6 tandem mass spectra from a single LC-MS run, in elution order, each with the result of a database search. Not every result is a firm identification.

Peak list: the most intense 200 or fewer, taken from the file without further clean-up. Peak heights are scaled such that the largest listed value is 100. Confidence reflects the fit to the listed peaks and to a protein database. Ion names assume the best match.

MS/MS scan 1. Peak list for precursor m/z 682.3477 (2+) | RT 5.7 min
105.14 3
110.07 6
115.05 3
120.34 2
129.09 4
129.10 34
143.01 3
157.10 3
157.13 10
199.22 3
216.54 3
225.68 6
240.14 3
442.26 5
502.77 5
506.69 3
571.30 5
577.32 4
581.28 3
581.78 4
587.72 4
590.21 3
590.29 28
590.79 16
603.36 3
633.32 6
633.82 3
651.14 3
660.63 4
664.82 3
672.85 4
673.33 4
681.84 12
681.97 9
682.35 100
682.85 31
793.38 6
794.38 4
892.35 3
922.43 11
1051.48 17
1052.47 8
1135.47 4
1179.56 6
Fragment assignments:
577.32  y4
793.38  y6 +SE
922.43  y7 +E
1051.48  y8 +E
1179.56  y9 +K
590.29  y9^2
442.26  b4
571.30  b5 +E
129.10  y1-H2O
581.28  y9-H2O^2
581.78  y9-NH3^2
157.13  a2
673.33  parent-H2O^2
682.35  parent^2
590.79  y9^2 13C
682.85  parent^2 13C
794.38  y6 13C
1052.47  y8 13C
Match: AIKEESEGK[GG]MK
P(correct): 0.95

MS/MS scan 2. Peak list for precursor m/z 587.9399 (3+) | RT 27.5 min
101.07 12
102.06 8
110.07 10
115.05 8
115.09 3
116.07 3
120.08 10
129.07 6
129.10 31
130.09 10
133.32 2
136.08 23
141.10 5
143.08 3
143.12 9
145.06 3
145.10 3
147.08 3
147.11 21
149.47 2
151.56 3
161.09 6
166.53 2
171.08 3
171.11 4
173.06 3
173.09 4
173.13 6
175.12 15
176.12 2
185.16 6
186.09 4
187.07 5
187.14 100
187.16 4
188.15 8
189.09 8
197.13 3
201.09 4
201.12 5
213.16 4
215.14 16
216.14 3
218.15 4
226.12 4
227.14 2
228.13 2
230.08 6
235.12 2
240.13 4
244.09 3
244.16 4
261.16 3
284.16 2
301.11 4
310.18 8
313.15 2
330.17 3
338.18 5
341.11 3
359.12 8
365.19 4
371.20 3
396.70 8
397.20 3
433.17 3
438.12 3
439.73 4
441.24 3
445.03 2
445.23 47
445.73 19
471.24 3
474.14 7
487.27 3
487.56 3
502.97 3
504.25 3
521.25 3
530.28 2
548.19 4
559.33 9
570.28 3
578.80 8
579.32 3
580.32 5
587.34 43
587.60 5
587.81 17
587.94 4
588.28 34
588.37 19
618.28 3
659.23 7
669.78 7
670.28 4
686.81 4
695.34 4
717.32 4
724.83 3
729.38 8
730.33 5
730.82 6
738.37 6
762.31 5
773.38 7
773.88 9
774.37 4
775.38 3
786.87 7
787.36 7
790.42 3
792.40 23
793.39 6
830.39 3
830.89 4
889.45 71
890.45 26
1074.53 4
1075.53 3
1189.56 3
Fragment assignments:
175.12  y1 +R
338.18  y2 +Y
580.32  y3 +K[GG]
695.34  y4 +D
792.40  y5 +P
396.70  y5^2
889.45  y6 +P
445.23  y6^2
1074.53  y8 +GQ
1189.56  y9 +D
215.14  b2 +TL
330.17  b3 +D
197.13  b2-H2O
187.14  a2
587.94  parent^3
115.05  int. GG
145.06  int. DG-CO
173.06  int. DG
186.09  int. GQ
187.07  int. GE
226.12  int. QP
230.08  int. DGG
244.09  int. GGE
301.11  int. DGQ
359.12  int. DGGE
101.07  Imm-Q
102.06  Imm-E
136.08  Imm-Y
176.12  y1 13C
188.15  a2 13C
216.14  b2 13C
397.20  y5^2 13C
445.73  y6^2 13C
793.39  y5 13C
890.45  y6 13C
1075.53  y8 13C
Match: TLDGGEDGQPPDK[GG]YR
P(correct): 0.99

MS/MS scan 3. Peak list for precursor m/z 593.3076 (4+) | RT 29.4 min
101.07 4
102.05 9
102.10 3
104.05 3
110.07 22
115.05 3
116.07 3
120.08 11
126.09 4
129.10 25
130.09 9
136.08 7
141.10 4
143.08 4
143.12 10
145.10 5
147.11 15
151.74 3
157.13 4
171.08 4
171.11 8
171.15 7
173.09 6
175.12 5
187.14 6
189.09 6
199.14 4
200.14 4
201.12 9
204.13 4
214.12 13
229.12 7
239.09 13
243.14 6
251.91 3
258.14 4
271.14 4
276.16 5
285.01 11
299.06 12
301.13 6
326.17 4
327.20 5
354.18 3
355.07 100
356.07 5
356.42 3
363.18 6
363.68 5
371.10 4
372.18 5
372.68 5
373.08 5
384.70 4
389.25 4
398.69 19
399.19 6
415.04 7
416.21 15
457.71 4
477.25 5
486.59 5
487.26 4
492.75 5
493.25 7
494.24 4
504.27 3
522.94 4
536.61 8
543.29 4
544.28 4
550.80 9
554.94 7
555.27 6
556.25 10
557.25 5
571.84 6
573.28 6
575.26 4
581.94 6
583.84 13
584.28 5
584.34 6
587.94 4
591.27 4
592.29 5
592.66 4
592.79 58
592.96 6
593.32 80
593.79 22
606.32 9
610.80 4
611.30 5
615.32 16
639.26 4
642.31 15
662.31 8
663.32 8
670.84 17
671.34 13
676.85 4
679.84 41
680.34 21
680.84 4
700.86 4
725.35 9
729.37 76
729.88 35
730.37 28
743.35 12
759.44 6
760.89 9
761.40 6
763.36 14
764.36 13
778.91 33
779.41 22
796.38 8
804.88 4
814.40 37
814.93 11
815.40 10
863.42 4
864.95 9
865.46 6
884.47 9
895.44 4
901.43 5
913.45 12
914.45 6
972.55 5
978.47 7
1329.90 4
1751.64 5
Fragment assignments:
147.11  y1 +K
276.16  y2 +E
504.27  y4 +VE
730.37  y6 +PE
550.80  y8^2 +K[GG]K
615.32  y9^2 +E
679.84  y10^2 +E
729.37  y11^2 +V
486.59  y11^3
778.91  y12^2 +V
543.29  y13^3 +A
864.95  y14^2 +T
416.21  b4
642.31  b6 +PE
743.35  b7 +T
372.18  b7^2
814.40  b8 +A
913.45  b9 +V
129.10  y1-H2O
130.09  y1-NH3
258.14  y2-H2O
606.32  y9-H2O^2
670.84  y10-H2O^2
725.35  b7-H2O
363.18  b7-H2O^2
796.38  b8-H2O
398.69  b8-H2O^2
895.44  b9-H2O
143.12  int. AV-CO
145.10  int. TA-CO
171.11  int. AV
171.15  int. VV-CO
173.09  int. TA
199.14  int. VV
201.12  int. VE-CO
229.12  int. VE
102.05  Imm-E
363.68  b7-H2O^2 13C
399.19  b8-H2O^2 13C
671.34  y10-H2O^2 13C
680.34  y10^2 13C
680.84  y10^2 13C2
729.88  y11^2 13C
779.41  y12^2 13C
815.40  b8 13C
865.46  y14^2 13C
914.45  b9 13C
Match: KGETPETAVVEEK[GG]KPEVEEK
P(correct): 0.55
Other contenders: KGETPETAVVEEKK[GG]PEVEEK, probability 0.45
The fragments leave the site open.

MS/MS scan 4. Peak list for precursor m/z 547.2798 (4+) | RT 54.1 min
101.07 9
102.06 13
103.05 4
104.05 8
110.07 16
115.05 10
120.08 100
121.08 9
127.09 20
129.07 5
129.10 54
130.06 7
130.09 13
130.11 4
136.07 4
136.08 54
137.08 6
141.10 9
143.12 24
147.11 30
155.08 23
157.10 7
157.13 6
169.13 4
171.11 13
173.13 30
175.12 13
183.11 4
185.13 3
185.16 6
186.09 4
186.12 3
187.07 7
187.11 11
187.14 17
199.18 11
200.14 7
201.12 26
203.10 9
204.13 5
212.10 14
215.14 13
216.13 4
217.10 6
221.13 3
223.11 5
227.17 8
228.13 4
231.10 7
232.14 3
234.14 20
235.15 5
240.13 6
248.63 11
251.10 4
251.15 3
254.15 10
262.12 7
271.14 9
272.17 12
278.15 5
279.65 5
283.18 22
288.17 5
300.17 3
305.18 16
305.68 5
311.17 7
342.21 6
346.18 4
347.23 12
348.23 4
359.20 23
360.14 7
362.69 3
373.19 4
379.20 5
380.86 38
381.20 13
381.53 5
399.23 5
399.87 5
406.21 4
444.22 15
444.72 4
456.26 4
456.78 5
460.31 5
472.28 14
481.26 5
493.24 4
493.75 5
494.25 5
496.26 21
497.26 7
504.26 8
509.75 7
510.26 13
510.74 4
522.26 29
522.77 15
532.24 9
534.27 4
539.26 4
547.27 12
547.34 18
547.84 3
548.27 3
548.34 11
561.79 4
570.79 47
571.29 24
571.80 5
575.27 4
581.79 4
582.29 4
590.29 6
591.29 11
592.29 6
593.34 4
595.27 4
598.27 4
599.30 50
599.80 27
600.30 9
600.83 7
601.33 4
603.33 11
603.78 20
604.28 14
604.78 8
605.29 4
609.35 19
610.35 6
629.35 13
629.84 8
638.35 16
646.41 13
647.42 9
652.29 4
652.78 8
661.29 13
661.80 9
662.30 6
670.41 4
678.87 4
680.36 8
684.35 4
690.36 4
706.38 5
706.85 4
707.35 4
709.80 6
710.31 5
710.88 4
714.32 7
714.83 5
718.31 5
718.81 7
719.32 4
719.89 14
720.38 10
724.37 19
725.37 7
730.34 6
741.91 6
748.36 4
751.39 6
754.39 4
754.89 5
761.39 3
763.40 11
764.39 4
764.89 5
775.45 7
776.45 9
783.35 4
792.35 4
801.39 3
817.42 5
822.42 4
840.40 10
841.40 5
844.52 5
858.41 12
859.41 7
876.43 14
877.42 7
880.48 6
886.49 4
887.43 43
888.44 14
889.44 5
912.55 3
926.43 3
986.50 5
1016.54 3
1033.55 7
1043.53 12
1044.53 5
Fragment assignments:
175.12  y1 +R
272.17  y2 +P
359.20  y3 +S
496.26  y4 +H
248.63  y4^2
609.35  y5 +I
305.18  y5^2
724.37  y6 +D
362.69  y6^2
887.43  y7 +Y
444.22  y7^2
986.50  y8 +V
493.75  y8^2
1043.53  y9 +G
522.26  y9^2
570.79  y10^2 +P
380.86  y10^3
599.30  y11^2 +G
399.87  y11^3
684.35  y13^2 +GI
187.07  b2 +EG
346.18  b5^2 +VK[GG]Y
748.36  b6 +G
707.35  y6-NH3
561.79  y10-H2O^2
730.34  b6-H2O
801.39  b7-H2O
858.41  b8-H2O
102.06  a1
186.09  int. GAG
212.10  int. GPG
228.13  int. GIG
254.15  int. PGV
311.17  int. GPGV
399.23  int. GVK[GG]
534.27  int. K[GG]YGA
110.07  Imm-H
136.08  Imm-Y
137.08  Imm-Y 13C
305.68  y5^2 13C
381.20  y10^3 13C
381.53  y10^3 13C2
444.72  y7^2 13C
494.25  y8^2 13C
497.26  y4 13C
522.77  y9^2 13C
599.80  y11^2 13C
600.30  y11^2 13C2
610.35  y5 13C
859.41  b8-H2O 13C
888.44  y7 13C
889.44  y7 13C2
1044.53  y9 13C
Match: EGVK[GG]YGAGIGPGVYDIHSPR
P(correct): 0.99

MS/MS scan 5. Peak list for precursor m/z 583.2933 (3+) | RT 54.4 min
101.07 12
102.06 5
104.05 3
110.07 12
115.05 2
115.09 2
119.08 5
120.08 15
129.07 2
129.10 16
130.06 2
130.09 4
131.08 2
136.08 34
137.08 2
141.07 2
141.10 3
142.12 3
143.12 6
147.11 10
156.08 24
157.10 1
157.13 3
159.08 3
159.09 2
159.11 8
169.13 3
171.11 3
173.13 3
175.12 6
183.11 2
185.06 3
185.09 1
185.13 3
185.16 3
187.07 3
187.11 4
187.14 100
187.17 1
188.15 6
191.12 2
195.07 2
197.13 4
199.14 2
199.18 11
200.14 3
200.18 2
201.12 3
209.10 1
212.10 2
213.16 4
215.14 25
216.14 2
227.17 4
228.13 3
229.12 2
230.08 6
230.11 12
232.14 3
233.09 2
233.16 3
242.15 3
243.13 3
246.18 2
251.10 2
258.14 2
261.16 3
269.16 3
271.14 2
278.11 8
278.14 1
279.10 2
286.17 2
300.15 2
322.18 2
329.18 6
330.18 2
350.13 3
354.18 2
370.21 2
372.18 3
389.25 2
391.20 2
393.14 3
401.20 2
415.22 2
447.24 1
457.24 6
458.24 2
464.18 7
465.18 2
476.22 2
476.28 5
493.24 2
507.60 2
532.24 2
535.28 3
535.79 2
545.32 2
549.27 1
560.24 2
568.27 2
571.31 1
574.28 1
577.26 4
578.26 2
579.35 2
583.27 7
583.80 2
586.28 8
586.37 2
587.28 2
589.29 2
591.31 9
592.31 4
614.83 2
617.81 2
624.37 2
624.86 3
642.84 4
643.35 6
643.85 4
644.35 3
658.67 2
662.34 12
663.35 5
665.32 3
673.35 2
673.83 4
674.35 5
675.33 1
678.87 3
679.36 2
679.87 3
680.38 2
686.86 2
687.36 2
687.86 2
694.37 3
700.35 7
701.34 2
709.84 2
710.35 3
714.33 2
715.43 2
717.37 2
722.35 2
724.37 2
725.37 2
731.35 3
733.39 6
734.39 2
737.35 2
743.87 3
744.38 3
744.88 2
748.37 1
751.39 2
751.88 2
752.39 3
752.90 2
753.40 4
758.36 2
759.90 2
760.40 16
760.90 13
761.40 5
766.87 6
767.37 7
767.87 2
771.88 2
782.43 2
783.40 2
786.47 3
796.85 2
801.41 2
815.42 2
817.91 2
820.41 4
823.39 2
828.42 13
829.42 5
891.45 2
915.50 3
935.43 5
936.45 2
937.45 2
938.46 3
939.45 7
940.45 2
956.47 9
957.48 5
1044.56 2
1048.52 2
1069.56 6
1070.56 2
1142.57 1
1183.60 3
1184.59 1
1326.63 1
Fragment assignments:
147.11  y1 +K
389.25  y2 +K[GG]
476.28  y3 +S
591.31  y4 +D
662.34  y5 +A
733.39  y6 +A
820.41  y7 +S
935.43  y8 +D
1048.52  y9 +L
589.29  y10^2 +E
710.35  y12^2 +LE
230.11  b2 +TQ
329.18  b3 +V
571.31  b5 +LE
700.35  b6 +E
129.10  y1-H2O
130.09  y1-NH3
574.28  y4-NH3
701.34  y12-H2O^2
212.10  b2-H2O
101.07  Imm-Q
102.06  Imm-E
592.31  y4 13C
663.35  y5 13C
734.39  y6 13C
Match: TQVLEELDSAADSK[GG]K
P(correct): 0.90

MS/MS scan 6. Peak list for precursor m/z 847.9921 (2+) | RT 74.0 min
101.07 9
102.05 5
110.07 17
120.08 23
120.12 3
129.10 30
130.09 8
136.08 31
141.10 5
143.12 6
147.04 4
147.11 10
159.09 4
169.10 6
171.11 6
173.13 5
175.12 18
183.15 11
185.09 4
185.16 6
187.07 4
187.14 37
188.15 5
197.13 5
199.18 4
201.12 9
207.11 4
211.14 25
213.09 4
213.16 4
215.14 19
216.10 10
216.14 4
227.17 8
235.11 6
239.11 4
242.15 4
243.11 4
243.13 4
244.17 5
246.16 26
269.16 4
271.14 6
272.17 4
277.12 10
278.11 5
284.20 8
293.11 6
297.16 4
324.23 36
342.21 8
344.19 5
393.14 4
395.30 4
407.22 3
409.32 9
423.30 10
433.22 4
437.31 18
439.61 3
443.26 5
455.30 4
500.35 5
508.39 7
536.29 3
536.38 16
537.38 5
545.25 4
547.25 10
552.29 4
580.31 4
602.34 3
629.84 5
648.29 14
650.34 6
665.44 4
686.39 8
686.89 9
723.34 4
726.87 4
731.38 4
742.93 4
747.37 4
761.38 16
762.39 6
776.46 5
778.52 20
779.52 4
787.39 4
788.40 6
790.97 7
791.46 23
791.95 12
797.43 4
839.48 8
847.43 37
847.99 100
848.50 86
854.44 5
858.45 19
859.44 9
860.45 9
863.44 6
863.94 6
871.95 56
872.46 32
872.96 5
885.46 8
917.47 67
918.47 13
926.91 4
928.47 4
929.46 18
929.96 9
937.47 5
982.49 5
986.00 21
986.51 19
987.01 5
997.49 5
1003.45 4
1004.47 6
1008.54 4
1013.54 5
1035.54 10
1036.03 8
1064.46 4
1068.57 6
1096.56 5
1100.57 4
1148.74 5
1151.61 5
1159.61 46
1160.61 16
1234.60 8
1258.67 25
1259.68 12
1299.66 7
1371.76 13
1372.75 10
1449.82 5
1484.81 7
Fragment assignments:
175.12  y1 +R
246.16  y2 +A
547.25  y5 +GED
648.29  y6 +T
761.38  y7 +L
917.47  y9 +GV
1159.61  y10 +K[GG]
580.31  y10^2
1258.67  y11 +V
629.84  y11^2
1371.76  y12 +L
686.39  y12^2
742.93  y13^2 +I
791.46  y14^2 +P
211.14  b2 +LP
324.23  b3 +I
437.31  b4 +L
536.38  b5 +V
778.52  b6 +K[GG]
1148.74  b10
1449.82  b13 +GED
183.15  a2
409.32  a4
508.39  a5
839.48  parent-NH3^2
847.99  parent^2
423.30  int. PILV
455.30  int. LVK[GG]
665.44  int. PILVK[GG]
102.05  Imm-E
537.38  b5 13C
686.89  y12^2 13C
779.52  b6 13C
848.50  parent^2 13C
918.47  y9 13C
1160.61  y10 13C
1259.68  y11 13C
1372.75  y12 13C
Match: LPILVK[GG]GVLTGEDAR
P(correct): 0.99

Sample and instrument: Species sampled: Arabidopsis thaliana. Experimental condition: material: seedling; treatment: dexamethasone (DEX); dose: 10 uM; time: 6 h; medium: Murashige and Skoog medium; extract: ubiquitin remnant (K-ε-GG) peptide immunoprecipitation. The sample was digested using trypsin. The mass spectrometer used was Q Exactive Plus, with HCD as the fragmentation method.